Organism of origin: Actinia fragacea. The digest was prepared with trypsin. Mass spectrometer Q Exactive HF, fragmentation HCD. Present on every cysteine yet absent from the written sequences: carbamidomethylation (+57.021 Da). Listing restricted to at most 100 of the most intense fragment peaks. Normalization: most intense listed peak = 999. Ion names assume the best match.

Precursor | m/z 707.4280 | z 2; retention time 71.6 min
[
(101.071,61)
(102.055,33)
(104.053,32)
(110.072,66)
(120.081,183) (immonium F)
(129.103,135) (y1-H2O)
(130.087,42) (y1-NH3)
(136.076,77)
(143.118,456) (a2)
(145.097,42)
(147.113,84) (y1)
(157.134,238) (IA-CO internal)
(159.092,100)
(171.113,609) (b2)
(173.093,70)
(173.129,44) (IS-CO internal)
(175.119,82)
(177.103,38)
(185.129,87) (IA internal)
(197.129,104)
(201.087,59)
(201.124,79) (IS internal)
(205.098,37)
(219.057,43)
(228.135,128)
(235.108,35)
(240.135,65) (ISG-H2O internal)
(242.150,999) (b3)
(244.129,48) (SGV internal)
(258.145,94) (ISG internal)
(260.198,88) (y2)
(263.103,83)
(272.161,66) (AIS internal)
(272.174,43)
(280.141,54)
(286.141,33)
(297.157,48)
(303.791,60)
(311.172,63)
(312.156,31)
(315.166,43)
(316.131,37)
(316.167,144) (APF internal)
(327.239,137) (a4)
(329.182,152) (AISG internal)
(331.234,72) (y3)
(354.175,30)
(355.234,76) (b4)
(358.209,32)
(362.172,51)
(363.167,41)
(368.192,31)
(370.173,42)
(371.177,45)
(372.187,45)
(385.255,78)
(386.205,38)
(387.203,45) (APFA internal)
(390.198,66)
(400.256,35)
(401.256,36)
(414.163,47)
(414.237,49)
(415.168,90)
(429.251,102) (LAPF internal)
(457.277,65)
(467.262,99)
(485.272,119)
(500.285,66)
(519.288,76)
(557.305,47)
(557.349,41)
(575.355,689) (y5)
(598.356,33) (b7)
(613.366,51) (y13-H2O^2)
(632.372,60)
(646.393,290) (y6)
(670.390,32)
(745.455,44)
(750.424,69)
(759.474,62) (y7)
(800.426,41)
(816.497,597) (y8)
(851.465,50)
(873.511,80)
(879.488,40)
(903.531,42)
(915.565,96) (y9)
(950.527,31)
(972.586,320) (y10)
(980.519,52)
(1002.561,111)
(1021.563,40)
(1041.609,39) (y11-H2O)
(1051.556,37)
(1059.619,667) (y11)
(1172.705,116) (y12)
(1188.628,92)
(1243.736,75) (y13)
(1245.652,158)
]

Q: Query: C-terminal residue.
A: Lysine, symbol K.

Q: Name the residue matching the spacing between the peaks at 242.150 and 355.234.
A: For a gap of 113.084, the match is leucine or isoleucine (L/I), with residue mass 113.084.

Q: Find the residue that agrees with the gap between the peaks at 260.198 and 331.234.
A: The distance between the peaks is 71.036, which fits the residue mass of alanine (A), 71.037.

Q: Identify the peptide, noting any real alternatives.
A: GIAISGVGLAPFALK
Match confidence: near certain

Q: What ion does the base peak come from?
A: The ion at m/z 242.150 is b3, corresponding to the first 3 residues (GIA), charge 1+.